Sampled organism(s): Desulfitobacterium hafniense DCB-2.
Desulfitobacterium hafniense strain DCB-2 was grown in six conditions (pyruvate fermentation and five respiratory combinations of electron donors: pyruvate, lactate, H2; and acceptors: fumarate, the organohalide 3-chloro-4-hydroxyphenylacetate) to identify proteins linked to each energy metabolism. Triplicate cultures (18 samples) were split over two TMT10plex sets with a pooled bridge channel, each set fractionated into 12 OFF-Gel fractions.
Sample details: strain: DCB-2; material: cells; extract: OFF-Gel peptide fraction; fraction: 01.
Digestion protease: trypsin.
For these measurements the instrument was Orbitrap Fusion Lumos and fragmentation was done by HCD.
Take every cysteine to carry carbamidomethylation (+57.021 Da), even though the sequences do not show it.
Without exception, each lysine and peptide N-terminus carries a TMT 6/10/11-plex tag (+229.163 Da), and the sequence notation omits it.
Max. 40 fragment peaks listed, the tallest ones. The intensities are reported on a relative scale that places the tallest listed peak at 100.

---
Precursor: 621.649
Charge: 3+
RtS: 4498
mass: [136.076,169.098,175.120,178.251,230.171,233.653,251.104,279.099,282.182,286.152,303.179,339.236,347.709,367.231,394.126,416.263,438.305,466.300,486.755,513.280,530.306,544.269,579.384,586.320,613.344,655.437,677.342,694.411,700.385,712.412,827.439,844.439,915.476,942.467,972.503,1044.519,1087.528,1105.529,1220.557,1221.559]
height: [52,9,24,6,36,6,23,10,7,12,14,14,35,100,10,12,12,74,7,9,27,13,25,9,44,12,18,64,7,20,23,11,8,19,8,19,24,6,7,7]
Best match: HVLDYDDVM(ox)NLQR
Probability correct: 0.99
Next best: nothing close
Modifications: oxidation on M9
Elemental formula: C77[13C]4H128N21[15N]O26S
Monoisotopic mass: 1861.9195 Da
Matched intensity: 89%
Bonds covered: 11 of 12
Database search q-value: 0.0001
From protein: Protein translocase subunit SecA (secA, Q24MT3)
Species: Desulfitobacterium hafniense
Order taken from the database: Y5-D6
Interpreted peaks: y1 175.12, y2 303.18, y3 416.26, y4 530.31, y5 677.34, b1 367.23, b2 466.30, b2²⁺ 233.65, b3 579.38, b4 694.41, b4²⁺ 347.71, b6 972.50, b6²⁺ 486.76, b7 1087.53, b7²⁺ 544.27, y2-NH3 286.15, y4-NH3 513.28, y5-CH4SO 613.34, y6-CH4SO 712.41, y7-CH4SO 827.44, y8-CH4SO 942.47, y9-CH4SO 1105.53, y10-CH4SO 1220.56, a1 339.24, a2 438.31, int. DY-CO 251.10, int. DY 279.10, int. DYD 394.13, imm(Y) 136.08, tag ion 230.17, y10-CH4SO iso1 1221.56